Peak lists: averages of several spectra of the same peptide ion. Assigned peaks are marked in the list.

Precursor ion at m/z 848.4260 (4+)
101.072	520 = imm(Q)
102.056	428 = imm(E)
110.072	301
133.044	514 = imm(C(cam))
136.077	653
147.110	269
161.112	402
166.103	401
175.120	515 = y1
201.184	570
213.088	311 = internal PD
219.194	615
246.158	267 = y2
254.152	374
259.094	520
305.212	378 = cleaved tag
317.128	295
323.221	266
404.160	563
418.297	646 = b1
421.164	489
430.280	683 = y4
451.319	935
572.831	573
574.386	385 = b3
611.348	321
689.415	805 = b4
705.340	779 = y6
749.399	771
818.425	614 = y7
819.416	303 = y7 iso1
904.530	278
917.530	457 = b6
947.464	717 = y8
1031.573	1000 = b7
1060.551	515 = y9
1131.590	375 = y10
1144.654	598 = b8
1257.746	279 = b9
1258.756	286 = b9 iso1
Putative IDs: {"[iTRAQ8plex]-LGVDIDNLLC[Carbamidomethyl]SQPDTGEQALEIC[Carbamidomethyl]DALAR": "firm, 99%"}
Modified residues: an iTRAQ 8-plex tag on the N-terminus, carbamidomethylation on C10 and carbamidomethylation on C23
Calculated monoisotopic mass: 3389.6750 Da
Matched intensity: 57%
Order not shown by the fragments: G2-V3, I5-D6, C10-Q18, C23-D24, A25-L26

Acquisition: Origin (species): Escherichia coli. The method of fragmentation was HCD.